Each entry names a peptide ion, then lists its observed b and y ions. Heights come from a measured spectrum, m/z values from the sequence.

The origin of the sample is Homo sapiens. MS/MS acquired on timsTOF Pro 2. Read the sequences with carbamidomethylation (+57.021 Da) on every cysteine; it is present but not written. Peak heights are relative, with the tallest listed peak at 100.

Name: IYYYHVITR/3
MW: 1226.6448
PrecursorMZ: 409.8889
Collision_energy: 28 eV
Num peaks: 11
277.15 3 b2
313.19 65 y5²⁺
389.25 57 y3
394.72 90 y6²⁺
476.75 55 b7²⁺
488.32 78 y4
557.79 60 y8²⁺
625.38 87 y5
788.44 100 y6
951.50 34 y7
952.49 27 b7

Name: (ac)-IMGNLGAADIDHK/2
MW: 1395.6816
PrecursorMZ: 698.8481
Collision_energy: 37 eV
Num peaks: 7
399.20 95 y3
512.28 60 y4
627.31 82 y5
698.35 86 y6
699.35 100 b7
826.41 69 y8
1110.55 53 y11

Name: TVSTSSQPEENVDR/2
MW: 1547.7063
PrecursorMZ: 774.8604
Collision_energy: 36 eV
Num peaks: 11
389.20 69 b4
476.24 74 b5
632.30 55 y5
691.33 100 b7
761.34 90 y6
858.40 91 y7
986.45 47 y8
1073.49 61 y9
1160.51 53 b11
1160.52 62 y10
1348.60 68 y12

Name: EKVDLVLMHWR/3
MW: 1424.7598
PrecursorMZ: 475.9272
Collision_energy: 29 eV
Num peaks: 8
357.21 66 b3
361.20 57 y2
371.69 100 y5²⁺
629.30 42 y4
684.39 67 b6
742.38 90 y5
841.45 72 y6
1069.56 35 y8

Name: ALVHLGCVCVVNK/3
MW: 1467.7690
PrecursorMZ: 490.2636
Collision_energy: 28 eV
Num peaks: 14
261.16 21 y2
360.22 33 y3
376.20 71 b7²⁺
459.29 43 y4
534.34 60 b5
591.36 55 b6
619.32 100 y5
642.83 5 y11²⁺
699.37 55 y12²⁺
718.39 44 y6
751.39 45 b7
850.46 55 b8
935.44 28 y8
1010.49 27 b9

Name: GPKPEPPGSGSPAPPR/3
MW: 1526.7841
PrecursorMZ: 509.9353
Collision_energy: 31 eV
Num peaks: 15
272.17 41 y2
369.22 82 y3
380.70 50 b8²⁺
440.26 70 y4
461.74 68 y10²⁺
509.27 58 b5
510.27 78 y11²⁺
537.31 100 y5
606.32 83 b6
681.37 56 y7
760.40 38 b8
825.42 53 y9
904.45 72 b10
922.47 89 y10
991.48 66 b11

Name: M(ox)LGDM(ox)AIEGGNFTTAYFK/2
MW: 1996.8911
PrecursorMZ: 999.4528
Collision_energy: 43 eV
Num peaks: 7
457.24 50 y3
629.33 100 y5
764.33 91 b7
877.45 97 y7
991.49 86 y8
1105.53 33 y10
1234.57 43 y11

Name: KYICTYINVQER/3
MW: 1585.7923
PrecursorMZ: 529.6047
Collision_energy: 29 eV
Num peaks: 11
283.14 87 b4²⁺
432.22 74 y3
531.29 80 y4
565.28 51 b4
645.33 89 y5
648.32 100 y10²⁺
666.33 72 b5
758.42 49 y6
829.39 67 b6
921.48 20 y7
942.48 53 b7

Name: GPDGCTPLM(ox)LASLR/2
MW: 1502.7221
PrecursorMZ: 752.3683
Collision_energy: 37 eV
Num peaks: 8
327.13 79 b4
487.16 53 b5
559.36 70 y5
588.21 65 b6
819.48 55 y7
916.53 100 y8
1017.58 50 y9
1129.50 82 b11

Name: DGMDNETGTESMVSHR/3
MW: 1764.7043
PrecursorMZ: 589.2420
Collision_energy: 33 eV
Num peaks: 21
304.10 75 b3
312.18 46 y2
399.21 80 y3
419.12 65 b4
473.72 38 y8²⁺
498.28 53 y4
502.23 53 y9²⁺
533.17 20 b5
552.76 52 y10²⁺
617.28 41 y11²⁺
629.32 98 y5
662.21 31 b6
674.30 100 y12²⁺
716.35 75 y6
731.82 45 y13²⁺
820.28 28 b8
825.85 42 y15²⁺
845.39 40 y7
946.44 11 y8
1003.46 52 y9
1104.51 17 y10

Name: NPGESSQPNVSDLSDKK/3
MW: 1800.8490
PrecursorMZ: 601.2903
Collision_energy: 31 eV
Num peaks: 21
353.19 75 y6²⁺
396.71 70 y7²⁺
398.17 38 b4
477.27 35 y4
485.20 30 b5
551.79 100 y10²⁺
572.23 36 b6
590.35 21 y5
700.29 41 b7
702.85 38 y13²⁺
705.38 23 y6
767.37 31 y14²⁺
792.41 66 y7
795.88 37 y15²⁺
797.34 35 b8
828.38 22 b16²⁺
844.41 14 y16²⁺
891.48 27 y8
911.39 30 b9
1005.52 29 y9
1102.57 28 y10